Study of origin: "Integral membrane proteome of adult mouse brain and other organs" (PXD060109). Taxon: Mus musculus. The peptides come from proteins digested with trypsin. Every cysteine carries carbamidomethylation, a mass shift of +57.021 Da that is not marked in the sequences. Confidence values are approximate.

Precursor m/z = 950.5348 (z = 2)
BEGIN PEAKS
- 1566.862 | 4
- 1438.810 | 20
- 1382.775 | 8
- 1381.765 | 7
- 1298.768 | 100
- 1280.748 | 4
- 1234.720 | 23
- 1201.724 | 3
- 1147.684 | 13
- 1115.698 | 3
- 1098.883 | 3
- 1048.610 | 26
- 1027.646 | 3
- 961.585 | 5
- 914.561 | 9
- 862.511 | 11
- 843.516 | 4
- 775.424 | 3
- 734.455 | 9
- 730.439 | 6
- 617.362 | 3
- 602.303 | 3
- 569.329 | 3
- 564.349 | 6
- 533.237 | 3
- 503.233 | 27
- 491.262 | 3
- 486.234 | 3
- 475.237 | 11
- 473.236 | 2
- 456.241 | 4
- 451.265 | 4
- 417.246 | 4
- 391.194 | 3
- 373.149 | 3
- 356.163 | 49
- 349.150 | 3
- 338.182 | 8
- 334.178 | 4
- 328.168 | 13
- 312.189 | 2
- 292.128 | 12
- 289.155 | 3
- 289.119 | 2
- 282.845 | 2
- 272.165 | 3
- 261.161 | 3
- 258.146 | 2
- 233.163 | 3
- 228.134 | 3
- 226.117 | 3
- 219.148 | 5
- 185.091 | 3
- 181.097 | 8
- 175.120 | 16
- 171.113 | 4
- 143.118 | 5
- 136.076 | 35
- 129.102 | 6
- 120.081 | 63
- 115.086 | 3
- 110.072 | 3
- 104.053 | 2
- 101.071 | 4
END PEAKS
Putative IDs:
1) (pyro)-QMIFVPSSIALLTVLER (high)
Formula: C88H146N20O24S; Monoisotopic mass: 1899.0540 Da; Precursor mass error: +0.6 ppm; Source protein: Estradiol 17-beta-dehydrogenase 11 (Hsd17b11, Q9EQ06); Protein positions: 255-271; Residues whose order the peaks leave open: Q1-I3, T13-V14, L15-E16
Explained peaks: imm. Q (101.071); imm. M (104.053); imm. F (120.081); y1 (175.120); int PS (185.091); int IF-CO (233.163); int IF (261.161); a3 (328.168); b3 (356.163); y3 (417.246); a4 (475.237); b4 (503.233); int PSSIAL (569.329); b5 (602.303); y5 (617.362); y6 (730.439); y7 (843.516); y8 (914.561); y9 (1027.646); y11 (1201.724); y12-H2O (1280.748); y12 (1298.768)